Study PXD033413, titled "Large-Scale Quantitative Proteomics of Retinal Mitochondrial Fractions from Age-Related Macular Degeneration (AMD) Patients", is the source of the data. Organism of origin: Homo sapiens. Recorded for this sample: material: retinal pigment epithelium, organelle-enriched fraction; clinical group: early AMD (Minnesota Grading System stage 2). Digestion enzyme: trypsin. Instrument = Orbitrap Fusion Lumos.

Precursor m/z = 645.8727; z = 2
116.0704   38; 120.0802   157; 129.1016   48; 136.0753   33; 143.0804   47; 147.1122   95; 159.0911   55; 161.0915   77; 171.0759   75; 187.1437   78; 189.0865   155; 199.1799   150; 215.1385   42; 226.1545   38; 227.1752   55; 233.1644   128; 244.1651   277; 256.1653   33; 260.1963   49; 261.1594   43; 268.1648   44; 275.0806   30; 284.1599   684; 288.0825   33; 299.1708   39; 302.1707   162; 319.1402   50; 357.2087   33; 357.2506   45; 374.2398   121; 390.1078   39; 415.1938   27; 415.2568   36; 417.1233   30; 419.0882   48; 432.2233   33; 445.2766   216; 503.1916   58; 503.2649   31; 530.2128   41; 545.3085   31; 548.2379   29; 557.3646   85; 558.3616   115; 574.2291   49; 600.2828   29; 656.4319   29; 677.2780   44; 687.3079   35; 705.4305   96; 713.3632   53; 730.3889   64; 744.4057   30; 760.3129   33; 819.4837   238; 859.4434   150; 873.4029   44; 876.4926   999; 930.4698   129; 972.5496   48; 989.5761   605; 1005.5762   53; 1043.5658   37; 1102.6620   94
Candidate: STIIGNFIANLK (99%)
Mods: none; Formula: C59H99N15O17; Monoisotopic mass: 1289.7343 Da; Bonds covered: 9 of 11; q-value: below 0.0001; Protein match: Probable arginine--tRNA ligase, mitochondrial (RARS2, Q5T160); Position in protein: 147-158; Taxon: Homo sapiens; Neutral mass: 1289.731 Da
What each peak is: imm(F) = 120.0802 | y1-H2O+ = 129.1016 | y1+ = 147.1122 | a2+ = 161.0915 | b2-H2O+ = 171.0759 | internal-TI-CO = 187.1437 | b2+ = 189.0865 | internal-II-CO = 199.1799 | internal-TI = 215.1385 | internal-II = 227.1752 | y2+ = 260.1963 | b3-H2O+ = 284.1599 | internal-IAN = 299.1708 | b3+ = 302.1707 | internal-GNF = 319.1402 | y3-NH3+ = 357.2087 | y3+ = 374.2398 | b4+ = 415.2568 | internal-IGNF = 432.2233 | y4+ = 445.2766 | y5+ = 558.3616 | y6+ = 705.4305 | y8+ = 876.4926 | y9-NH3+ = 972.5496 | y9+ = 989.5761 | y10+ = 1102.6620
Probably mixed in: FLDGDELTLADC(cam)NLLPK (3+), giving y2+ = 244.1651 | b2+ = 261.1594 | y3+ = 357.2506 | b5+ = 548.2379 | b6+ = 677.2780 | y6+ = 744.4057 | y8+ = 930.4698